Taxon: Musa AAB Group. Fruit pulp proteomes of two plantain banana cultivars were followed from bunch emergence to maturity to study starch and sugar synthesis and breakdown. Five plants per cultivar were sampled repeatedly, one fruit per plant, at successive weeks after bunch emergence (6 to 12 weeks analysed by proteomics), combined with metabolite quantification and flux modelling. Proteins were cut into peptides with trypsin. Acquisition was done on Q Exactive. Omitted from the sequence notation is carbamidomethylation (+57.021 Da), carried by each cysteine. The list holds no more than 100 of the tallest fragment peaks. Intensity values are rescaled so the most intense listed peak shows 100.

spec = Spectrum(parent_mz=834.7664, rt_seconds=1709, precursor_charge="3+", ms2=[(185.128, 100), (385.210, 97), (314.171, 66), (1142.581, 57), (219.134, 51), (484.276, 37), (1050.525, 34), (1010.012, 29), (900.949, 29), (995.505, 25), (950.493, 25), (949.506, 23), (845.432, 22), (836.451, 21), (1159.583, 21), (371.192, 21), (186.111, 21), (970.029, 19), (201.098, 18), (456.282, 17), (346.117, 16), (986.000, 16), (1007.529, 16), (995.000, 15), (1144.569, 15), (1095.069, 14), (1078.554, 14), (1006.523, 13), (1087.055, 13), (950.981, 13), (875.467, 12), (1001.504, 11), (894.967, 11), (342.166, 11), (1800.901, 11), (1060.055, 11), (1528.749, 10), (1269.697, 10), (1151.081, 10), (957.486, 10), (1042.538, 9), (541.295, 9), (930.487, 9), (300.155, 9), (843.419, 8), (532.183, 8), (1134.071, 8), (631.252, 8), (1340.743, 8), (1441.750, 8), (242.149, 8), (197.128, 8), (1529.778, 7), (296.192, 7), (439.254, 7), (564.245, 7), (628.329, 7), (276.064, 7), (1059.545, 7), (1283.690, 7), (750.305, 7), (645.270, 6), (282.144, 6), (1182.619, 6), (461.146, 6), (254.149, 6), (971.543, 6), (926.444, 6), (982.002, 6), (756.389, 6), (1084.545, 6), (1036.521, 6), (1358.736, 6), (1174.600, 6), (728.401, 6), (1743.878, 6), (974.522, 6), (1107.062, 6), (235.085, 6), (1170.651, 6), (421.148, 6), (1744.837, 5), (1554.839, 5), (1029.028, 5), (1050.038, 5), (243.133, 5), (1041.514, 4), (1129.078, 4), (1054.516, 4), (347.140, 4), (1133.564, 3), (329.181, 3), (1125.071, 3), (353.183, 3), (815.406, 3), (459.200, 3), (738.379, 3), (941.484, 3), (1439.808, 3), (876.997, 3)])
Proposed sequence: AIEAVGSQSGTTKKPVVVADCGQLS
Confidence in the match: 0.99
Next best: -
Mods: only the fixed ones; Molecular formula: C105H180N30O38S; Monoisotopic mass: 2501.2796 Da; From protein: Peptidyl-prolyl cis-trans isomerase (MUK42_01243, A0A9E7FE24); Residues: 109-133; Order taken from the database: A1-I2, G10-K14, A19-D20, L24-S25
Annotation: 185.128 (b2), 385.210 (b4), 314.171 (b3), 1142.581 (b23^2), 219.134 (y2), 484.276 (b5), 1010.012 (y20^2), 1159.583 (y23^2), 970.029 (b20^2), 456.282 (a5), 346.117 (CGQ internal), 1144.569 (y11), 1095.069 (y22^2), 1078.554 (b22^2), 1060.055 (y21^2 isotope), 1151.081 (y23-NH3^2), 541.295 (b6), 300.155 (EAV internal), 843.419 (b9), 1134.071 (b23-NH3^2), 242.149 (QL internal), 197.128 (PV internal), 564.245 (y5), 628.329 (b7), 276.064 (DC internal), 1059.545 (y21^2), 750.305 (y7), 282.144 (EAV-H2O internal), 461.146 (DCGQ internal), 756.389 (b8), 1358.736 (b14), 728.401 (b15^2), 1554.839 (b16), 1050.038 (b21^2), 243.133 (IE internal), 1133.564 (b23-H2O^2), 329.181 (y3-H2O), 459.200 (CGQL internal), 738.379 (b8-H2O), 876.997 (b18^2)